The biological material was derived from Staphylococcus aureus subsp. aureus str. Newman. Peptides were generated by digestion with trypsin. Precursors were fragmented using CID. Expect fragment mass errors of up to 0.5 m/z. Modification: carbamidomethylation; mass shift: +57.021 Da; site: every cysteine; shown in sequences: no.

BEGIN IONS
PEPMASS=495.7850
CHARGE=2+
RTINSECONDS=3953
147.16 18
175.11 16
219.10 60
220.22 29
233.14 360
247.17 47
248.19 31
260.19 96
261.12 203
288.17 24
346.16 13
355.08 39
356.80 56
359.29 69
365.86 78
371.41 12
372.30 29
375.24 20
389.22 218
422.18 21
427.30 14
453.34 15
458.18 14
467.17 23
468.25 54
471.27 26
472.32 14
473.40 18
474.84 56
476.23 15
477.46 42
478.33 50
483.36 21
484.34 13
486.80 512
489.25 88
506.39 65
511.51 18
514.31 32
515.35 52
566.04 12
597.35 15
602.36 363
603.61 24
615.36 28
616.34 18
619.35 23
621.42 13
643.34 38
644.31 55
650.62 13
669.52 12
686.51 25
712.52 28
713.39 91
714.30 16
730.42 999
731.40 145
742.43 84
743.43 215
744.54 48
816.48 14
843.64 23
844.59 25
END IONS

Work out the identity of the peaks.
147.16	y1
260.19	y2
375.24	y3
489.25	y4
602.36	y5
730.42	y6
365.86	y6++
843.64	y7
261.12	b2
389.22	b3
731.40	b6
844.59	b7
471.27	y4-H2O
372.30	b3-NH3
233.14	a2
713.39	b6-H2O or y6-NH3
486.80	p-H2O++

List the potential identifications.
FIQINDIK - almost certain

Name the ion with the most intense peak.
That's y6 at m/z 730.42, in other words the last 6 residues (QINDIK), charge 1+.